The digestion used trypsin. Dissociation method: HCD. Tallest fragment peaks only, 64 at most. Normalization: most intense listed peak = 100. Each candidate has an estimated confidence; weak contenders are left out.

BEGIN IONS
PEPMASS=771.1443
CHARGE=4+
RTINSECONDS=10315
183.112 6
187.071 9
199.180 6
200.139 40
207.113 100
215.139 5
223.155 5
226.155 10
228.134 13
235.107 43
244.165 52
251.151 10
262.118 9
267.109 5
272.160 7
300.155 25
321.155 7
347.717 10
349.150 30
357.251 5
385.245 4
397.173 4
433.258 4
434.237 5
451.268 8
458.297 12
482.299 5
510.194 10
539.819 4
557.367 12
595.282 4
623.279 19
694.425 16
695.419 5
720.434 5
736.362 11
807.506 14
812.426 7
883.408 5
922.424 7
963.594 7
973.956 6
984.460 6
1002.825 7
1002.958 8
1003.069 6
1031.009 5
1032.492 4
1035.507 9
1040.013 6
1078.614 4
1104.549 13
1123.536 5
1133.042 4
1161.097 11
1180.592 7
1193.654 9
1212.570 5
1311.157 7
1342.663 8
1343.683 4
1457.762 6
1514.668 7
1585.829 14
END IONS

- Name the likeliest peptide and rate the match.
  * SFNIGEIIDQEHIGATYDN[Deamidated]GVLHVTLPK, probability 99%

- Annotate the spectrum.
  [(187.071, "internal GE"), (200.139, "internal NI-CO"), (207.113, "a_2+"), (215.139, "internal TL"), (223.155, "internal HI-CO"), (226.155, "y_2-H2O+"), (228.134, "internal NI"), (235.107, "b_2+"), (244.165, "y_2+"), (251.151, "internal HI"), (262.118, "internal FN"), (267.109, "internal EH"), (300.155, "internal IGE"), (321.155, "a_3+"), (347.717, "y_6++"), (349.150, "b_3+"), (357.251, "y_3+"), (451.268, "internal LHVT"), (458.297, "y_4+"), (482.299, "y_9++"), (510.194, "internal DQEH"), (539.819, "y_10++"), (557.367, "y_5+"), (694.425, "y_6+"), (807.506, "y_7+"), (963.594, "y_9+"), (1078.614, "y_10+"), (1104.549, "y_20++"), (1161.097, "y_21++"), (1193.654, "y_11+"), (1457.762, "y_13+"), (1585.829, "y_15+")]

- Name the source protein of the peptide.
  Heat shock protein, HSP20 family (CT0644, Q8KEP2), residues 92 to 119.

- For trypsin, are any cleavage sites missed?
  None present.

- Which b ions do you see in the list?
  b2 and b3.

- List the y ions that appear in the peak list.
  y2, y3, y4, y5, y6, y7, y9, y10, y11, y13, y15, y20 and y21.